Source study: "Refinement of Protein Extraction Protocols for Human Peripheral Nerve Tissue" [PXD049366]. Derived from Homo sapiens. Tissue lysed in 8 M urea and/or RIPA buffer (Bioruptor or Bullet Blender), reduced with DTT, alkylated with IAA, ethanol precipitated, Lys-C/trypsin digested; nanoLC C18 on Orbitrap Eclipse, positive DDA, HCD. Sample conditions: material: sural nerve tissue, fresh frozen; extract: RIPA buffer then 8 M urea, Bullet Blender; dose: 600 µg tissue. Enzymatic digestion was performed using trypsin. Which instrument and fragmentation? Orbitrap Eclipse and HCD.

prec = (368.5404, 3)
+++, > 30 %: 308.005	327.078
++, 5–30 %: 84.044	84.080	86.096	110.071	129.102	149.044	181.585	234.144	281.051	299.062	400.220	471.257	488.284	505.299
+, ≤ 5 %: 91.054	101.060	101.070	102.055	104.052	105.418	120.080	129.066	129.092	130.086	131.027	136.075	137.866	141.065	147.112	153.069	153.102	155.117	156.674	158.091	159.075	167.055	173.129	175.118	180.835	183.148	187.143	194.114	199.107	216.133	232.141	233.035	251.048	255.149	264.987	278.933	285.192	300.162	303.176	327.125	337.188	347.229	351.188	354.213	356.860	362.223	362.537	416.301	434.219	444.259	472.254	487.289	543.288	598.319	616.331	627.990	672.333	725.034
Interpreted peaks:
  84.04 immonium Q-NH3
  84.08 immonium K-NH3
  86.10 immonium L/I
  101.07 immonium Q
  129.10 y1-H2O+
  130.09 y1-NH3+
  147.11 y1+
  216.13 y2-H2O+
  234.14 y2+
  285.19 b3+
  300.16 b6++
  347.23 y3+
  362.54 precursor-H2O+++
  400.22 b4+
  471.26 b5+
  487.29 y5-H2O+
  505.30 y5+
  616.33 y6-NH3+
Call: KGVDAQGTLSK (very high, 99%)
Intensity explained: 31%
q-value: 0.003
Residues the ladder does not order: K1-V3, G7-T8